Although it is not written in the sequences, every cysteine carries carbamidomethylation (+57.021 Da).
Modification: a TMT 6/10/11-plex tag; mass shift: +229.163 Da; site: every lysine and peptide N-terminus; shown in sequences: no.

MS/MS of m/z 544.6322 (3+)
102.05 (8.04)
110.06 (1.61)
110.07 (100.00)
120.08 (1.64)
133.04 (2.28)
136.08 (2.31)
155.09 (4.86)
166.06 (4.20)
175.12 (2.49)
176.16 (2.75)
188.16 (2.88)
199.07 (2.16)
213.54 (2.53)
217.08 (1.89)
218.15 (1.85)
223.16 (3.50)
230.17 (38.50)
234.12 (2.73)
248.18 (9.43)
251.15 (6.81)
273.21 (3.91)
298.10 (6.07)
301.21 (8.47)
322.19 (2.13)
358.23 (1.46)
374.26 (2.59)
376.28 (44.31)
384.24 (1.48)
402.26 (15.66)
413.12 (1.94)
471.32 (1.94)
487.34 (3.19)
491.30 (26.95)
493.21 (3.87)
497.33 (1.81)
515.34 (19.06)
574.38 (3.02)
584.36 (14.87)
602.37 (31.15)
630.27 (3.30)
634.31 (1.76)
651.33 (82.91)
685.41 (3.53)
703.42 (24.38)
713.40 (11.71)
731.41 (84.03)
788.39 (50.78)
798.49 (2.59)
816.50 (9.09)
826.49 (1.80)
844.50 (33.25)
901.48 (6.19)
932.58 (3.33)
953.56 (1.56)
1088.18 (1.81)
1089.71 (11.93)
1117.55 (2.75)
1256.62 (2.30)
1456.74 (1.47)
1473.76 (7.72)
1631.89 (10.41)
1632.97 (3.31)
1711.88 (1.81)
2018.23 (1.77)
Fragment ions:
376.28 → y1 +K
491.30 → y2 +D
651.33 → y3 +C
788.39 → y4 +H
901.48 → y5 +L
1117.55 → y7 +SE
301.21 → b1 +A
402.26 → b2 +T
515.34 → b3 +L
602.37 → b4 +S
731.41 → b5 +E
844.50 → b6 +L
1256.62 → b9 +HCD
634.31 → y3-17
384.24 → b2-18
497.33 → b3-18
584.36 → b4-18
713.40 → b5-18
826.49 → b6-18
273.21 → a1
374.26 → a2
487.34 → a3
574.38 → a4
703.42 → a5
816.50 → a6
1631.89 → precursor
199.07 → int(SE-18)
217.08 → int(SE)
223.16 → int(LH-28)
251.15 → int(LH)
298.10 → int(HC)
413.12 → int(HCD)
102.05 → immonium E
110.07 → immonium H
133.04 → immonium C(cam)
230.17 → whole tag
Possible identities: {"ATLSELHCDK": "confident"}
Precursor error: -0.4 ppm; Cleavages seen: 9 of 9; Species: Homo sapiens; Peptide ends: one end was not made by the enzyme

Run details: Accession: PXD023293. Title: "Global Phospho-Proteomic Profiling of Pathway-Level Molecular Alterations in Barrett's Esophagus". Organism: Homo sapiens. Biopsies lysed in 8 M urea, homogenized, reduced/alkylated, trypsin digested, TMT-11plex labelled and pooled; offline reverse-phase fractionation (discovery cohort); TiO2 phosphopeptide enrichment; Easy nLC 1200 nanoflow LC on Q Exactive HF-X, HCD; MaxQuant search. Sample conditions: material: esophageal biopsy; multiplexed: Barrett's esophagus, paired adjacent normal and non-Barrett's control biopsies. The peptides come from proteins digested with trypsin. Instrument for these spectra: Q Exactive HF-X. Peaks come from MaxQuant's processed lists, in which most multiply charged fragments are given as 1+.